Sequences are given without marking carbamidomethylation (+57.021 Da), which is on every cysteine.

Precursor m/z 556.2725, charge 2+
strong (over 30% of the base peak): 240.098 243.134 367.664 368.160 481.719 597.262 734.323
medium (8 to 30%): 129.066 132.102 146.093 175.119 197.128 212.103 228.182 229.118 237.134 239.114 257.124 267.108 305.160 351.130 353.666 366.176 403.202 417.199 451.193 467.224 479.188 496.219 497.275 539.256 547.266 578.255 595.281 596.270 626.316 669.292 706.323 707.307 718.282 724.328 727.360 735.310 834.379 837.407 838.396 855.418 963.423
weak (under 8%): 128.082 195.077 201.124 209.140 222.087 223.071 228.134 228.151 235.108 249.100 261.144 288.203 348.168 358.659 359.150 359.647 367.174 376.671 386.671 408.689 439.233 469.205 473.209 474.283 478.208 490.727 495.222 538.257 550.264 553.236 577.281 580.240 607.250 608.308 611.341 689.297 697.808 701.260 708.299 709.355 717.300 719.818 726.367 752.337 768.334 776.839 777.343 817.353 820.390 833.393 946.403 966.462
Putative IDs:
* QQQTEHVEL (prob. 0.99)
Mods: none | Molecular formula: C46H74N14O18 | Theoretical neutral mass: 1110.5306 Da | Precursor error: -0.1 ppm | Intensity explained: 61% | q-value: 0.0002 | Observed mass: 1110.530 Da
Peak assignments:
- y1, 132.102
- y2, 261.144
- y4, 497.275
- y5, 626.316
- y6, 727.360
- y7, 855.418
- b2, 257.124
- b6, 752.337
- b6++, 376.671
- b8++, 490.727
- y2-H2O, 243.134
- y5-H2O, 608.308
- y6-H2O, 709.355
- y7-H2O, 837.407
- y7-NH3, 838.396
- y8-NH3, 966.462
- b2-H2O, 239.114
- b2-NH3, 240.098
- b3-H2O, 367.174
- b3-NH3, 368.160
- b4-NH3, 469.205
- b5-H2O, 597.262
- b6-H2O, 734.323
- b6-NH3, 735.310
- b6-H2O++, 367.664
- b7-H2O, 833.393
- b7-NH3, 834.379
- b7-H2O++, 417.199
- b8-NH3, 963.423
- b8-H2O++, 481.719
- parent-H2O++, 547.266
- int VE-CO, 201.124
- int HV-CO, 209.140
- int VE, 229.118
- int HV, 237.134
- int EH-H2O, 249.100
- int EH, 267.108
- int EHV-H2O, 348.168
- int EHV, 366.176
- int TEHV, 467.224
- int EHVE, 495.222
- int QTEH, 496.219

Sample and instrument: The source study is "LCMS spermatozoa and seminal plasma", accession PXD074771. The biological source of the sample is Equus caballus. Conditions of this sample: material: spermatozoa (semen pellet). The protease here was trypsin. These are HCD spectra acquired on Q Exactive HF.